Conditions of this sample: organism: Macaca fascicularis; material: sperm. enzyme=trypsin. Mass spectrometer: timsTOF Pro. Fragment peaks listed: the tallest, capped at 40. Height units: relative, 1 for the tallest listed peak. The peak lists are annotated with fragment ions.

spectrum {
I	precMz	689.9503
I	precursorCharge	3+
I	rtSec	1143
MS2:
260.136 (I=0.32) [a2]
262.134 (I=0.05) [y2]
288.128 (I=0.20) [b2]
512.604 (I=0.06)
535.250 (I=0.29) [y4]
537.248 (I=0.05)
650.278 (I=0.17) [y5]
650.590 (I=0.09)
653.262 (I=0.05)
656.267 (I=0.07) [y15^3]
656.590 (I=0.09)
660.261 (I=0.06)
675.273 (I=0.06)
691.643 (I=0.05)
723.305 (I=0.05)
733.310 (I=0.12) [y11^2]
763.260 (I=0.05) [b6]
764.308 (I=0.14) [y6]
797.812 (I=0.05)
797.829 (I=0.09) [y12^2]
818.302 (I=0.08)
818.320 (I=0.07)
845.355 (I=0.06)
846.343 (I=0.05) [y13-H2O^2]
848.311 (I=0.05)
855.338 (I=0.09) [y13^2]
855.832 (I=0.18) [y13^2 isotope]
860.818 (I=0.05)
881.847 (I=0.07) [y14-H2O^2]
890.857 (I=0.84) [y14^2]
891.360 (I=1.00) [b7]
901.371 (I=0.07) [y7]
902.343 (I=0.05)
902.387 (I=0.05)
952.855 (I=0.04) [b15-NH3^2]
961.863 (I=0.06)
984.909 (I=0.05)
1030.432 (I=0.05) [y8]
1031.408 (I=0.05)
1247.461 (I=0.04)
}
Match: TWADEC[+57.0215]KFEHNN[+0.9840]C[+57.0215]LDK
Confidence in the match: very strong, 98%
Molecular formula: C87H126N24O31S2
Precursor error: -8.3 ppm
Bond coverage: 13 of 15
Residues the ladder does not order: C13-L14, D15-K16